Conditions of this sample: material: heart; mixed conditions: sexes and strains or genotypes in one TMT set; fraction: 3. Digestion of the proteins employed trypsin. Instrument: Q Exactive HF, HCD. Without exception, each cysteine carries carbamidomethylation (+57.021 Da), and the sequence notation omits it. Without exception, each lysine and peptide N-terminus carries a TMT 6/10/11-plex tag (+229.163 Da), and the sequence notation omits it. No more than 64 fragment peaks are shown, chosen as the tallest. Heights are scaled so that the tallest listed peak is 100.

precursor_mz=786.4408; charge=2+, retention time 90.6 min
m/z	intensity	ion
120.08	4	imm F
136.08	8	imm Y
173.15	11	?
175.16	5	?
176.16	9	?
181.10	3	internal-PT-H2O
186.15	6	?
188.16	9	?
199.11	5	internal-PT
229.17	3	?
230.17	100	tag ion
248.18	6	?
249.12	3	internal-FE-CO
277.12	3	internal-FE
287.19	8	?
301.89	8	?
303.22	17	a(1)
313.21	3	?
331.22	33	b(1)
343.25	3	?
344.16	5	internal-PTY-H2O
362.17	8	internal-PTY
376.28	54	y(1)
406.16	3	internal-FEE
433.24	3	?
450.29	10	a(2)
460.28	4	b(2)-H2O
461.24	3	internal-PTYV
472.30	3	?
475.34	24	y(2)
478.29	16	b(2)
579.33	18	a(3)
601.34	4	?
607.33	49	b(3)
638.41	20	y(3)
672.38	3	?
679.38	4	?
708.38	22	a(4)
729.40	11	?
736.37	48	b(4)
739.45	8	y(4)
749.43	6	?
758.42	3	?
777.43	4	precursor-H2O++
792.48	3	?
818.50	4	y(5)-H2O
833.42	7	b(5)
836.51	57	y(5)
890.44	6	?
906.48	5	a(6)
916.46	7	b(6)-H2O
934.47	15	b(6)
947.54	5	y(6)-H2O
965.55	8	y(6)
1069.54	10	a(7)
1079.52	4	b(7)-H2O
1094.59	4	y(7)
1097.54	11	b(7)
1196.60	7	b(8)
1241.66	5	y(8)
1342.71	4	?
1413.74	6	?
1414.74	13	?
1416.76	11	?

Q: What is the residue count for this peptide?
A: A total of 9 residues.

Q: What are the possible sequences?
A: TFEEPTYVK
How sure: secure, 99%
Competing matches: -

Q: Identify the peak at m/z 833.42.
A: Ion b(5) is the peak at m/z 833.42: the first 5 residues (TFEEP), charge 1+.